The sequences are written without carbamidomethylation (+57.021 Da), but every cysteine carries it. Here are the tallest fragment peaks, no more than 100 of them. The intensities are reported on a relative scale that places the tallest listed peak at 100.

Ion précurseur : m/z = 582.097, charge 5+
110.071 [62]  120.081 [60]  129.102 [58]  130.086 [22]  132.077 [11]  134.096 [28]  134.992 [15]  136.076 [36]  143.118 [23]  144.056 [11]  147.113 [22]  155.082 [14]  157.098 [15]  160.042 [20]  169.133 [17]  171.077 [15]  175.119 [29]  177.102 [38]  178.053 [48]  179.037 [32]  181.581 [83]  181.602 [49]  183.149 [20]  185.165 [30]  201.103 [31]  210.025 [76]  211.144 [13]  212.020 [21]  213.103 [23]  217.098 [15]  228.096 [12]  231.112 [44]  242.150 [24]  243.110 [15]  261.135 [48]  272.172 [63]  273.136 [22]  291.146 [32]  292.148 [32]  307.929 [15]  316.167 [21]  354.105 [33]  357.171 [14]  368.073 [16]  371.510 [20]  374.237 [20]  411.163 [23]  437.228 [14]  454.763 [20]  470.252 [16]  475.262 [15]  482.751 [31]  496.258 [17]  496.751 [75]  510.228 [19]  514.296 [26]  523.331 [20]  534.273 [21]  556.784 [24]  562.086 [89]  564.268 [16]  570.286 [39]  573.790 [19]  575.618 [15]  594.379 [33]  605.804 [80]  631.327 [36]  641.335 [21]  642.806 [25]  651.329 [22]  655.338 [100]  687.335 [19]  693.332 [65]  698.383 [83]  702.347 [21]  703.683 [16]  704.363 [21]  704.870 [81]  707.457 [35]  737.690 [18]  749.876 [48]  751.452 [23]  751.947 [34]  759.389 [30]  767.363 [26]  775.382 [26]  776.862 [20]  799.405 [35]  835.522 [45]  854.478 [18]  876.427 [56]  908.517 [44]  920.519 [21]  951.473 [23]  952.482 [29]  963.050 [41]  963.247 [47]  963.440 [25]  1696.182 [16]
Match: [Gln->pyro-Glu]-QDRSKGTVHFAVVITDGHVTGSPCGGIK, very high
Modified residues: cyclisation to pyroglutamate on the N-terminus
Formula: C125H200N38O40S
Calculated monoisotopic mass: 2905.4505 Da
Neutral mass: 2905.449 Da
Fragment assignments: imm. H (110.071); imm. F (120.081); y1-H2O (129.102); y1-NH3 (130.086); y1 (147.113); y6 2+ (316.167); y4 (374.237); internal TDGH (411.163); b12 3+ (437.228); b13 3+ (470.252); b9 2+ (496.751); y5 (534.273); y11 2+ (556.784); b10 2+ (570.286); b11 2+ (605.804); y6 (631.327); y13 2+ (642.806); b12 2+ (655.338); y14 2+ (693.332); b13 2+ (704.870); y15 2+ (749.876); b22 3+ (759.389); y8 (775.382); y16 2+ (799.405); y9 (876.427)

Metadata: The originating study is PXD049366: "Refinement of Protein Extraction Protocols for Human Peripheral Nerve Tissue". Sample source (organism): Homo sapiens. Sample details: material: sural nerve tissue, fresh frozen; extract: RIPA buffer then 8 M urea, Bullet Blender; dose: 600 µg tissue. Digested with trypsin. The mass spectrometer used was Orbitrap Eclipse, with HCD as the fragmentation method.